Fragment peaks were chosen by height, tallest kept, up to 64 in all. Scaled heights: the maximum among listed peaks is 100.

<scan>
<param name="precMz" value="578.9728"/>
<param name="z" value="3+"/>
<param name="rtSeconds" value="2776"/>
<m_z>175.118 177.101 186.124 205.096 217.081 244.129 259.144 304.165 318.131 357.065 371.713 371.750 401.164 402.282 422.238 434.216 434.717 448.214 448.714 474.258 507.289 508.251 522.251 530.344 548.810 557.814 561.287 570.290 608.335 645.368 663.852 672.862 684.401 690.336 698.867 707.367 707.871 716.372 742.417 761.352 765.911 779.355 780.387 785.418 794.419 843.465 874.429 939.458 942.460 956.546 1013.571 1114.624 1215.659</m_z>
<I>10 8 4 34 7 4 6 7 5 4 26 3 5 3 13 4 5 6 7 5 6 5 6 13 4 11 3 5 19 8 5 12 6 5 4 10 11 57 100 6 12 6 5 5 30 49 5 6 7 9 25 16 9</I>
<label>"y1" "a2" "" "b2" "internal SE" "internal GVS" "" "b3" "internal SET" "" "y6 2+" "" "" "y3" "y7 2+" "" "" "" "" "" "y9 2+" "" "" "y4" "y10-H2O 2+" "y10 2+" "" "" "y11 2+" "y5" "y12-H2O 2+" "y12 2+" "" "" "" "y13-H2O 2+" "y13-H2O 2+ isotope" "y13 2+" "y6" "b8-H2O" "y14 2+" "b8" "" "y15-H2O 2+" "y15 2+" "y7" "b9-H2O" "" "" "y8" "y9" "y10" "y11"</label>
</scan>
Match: FGVSETTGLTPDQVKR, 99%
Mods: none; Formula: C75H123N21O26; Theoretical neutral mass: 1733.8948 Da; Matched intensity: 84%; Source protein: Sarcoplasmic/endoplasmic reticulum calcium ATPase 1 (Atp2a1, Q8R429); Position in protein: 16-31; Taxon: Mus musculus; Termini: one end was not made by the enzyme; Stretches of unproven order: V14-K15

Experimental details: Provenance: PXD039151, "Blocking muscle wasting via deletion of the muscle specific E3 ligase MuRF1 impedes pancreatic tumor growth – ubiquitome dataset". The sample analysed here came from Mus musculus. The sample: material: tibialis anterior muscle (pooled); extract: diGly (K-ε-GG) ubiquitin remnant peptide enrichment. Cleaved with trypsin. The fragmentation method was HCD, and the measurements were made on Orbitrap Fusion Lumos.